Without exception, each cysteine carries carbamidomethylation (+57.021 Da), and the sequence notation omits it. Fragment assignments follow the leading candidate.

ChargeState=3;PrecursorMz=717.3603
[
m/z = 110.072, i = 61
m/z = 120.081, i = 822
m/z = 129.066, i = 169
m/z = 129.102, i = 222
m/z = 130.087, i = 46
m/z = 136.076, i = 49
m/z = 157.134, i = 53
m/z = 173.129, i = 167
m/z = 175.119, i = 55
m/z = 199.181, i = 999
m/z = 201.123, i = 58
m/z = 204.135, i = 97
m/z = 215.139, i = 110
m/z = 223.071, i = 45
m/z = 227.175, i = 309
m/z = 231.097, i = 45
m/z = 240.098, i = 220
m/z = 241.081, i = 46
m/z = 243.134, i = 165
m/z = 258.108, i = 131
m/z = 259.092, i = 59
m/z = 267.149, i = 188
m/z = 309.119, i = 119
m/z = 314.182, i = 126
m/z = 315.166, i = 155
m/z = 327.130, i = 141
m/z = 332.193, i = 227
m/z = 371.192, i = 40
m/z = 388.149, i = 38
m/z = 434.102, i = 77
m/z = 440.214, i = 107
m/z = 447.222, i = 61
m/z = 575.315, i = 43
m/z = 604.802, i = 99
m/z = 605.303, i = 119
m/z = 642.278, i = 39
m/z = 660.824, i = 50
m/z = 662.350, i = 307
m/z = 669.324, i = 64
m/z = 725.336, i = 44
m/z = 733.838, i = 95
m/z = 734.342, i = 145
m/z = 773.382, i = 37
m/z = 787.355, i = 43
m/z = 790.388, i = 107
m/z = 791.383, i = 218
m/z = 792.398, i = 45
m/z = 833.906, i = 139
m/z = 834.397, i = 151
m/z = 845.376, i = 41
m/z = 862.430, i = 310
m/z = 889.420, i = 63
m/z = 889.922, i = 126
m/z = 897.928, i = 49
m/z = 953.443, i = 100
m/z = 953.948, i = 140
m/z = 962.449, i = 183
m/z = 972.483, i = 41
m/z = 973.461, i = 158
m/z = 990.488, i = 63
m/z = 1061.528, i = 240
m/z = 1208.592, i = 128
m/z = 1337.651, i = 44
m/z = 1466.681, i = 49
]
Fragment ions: 199.181 is a2 | 120.081 is imm F | 862.430 is y8 | 227.175 is b2 | 662.350 is y6 | 1061.528 is y10 | 332.193 is y3 | 129.102 is y1-H2O | 240.098 is int(EQ-H2O) | 791.383 is y7 | 962.449 is y17²⁺ | 173.129 is int(SL-CO) | 243.134 is int(LE) | 973.461 is y9-NH3 | 315.166 is y3-NH3 | 734.342 is y13²⁺ iso1 | 953.948 is y17-NH3²⁺ | 833.906 is y15²⁺ | 258.108 is int(EQ) | 1208.592 is y11 | 314.182 is y3-H2O | 889.922 is y16-NH3²⁺ iso1 | 605.303 is y11²⁺ iso1 | 215.139 is int(LE-CO) | 790.388 is y14²⁺ | 953.443 is y17-H2O²⁺ | 604.802 is y11²⁺ | 204.135 is y2 | 733.838 is y13²⁺ | 669.324 is y12²⁺ | 889.420 is y16-NH3²⁺ | 990.488 is y9 | 447.222 is y4 | 259.092 is int(EE) | 201.123 is int(SL) | 1466.681 is y13 | 897.928 is y16²⁺ | 130.087 is y1-NH3 | 241.081 is int(EE-H2O) | 231.097 is int(EE-CO) | 725.336 is y13-NH3²⁺ | 1337.651 is y12 | 575.315 is y5 | 972.483 is y9-H2O | 371.192 is int(LEQ) | 773.382 is y7-H2O
Peptide call: LLEQSLEEFAQAESKDQGK (almost certain, 99%)
Theoretical neutral mass: 2149.0539 Da | Mass error: +2.4 ppm | From protein: 2-aminomuconic semialdehyde dehydrogenase (ALDH8A1, Q9H2A2) | Residues: 79-97 | Observed mass: 2149.059 Da | Order not shown by the fragments: G18-K19

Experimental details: The biological material was derived from Homo sapiens. Fragmentation: HCD.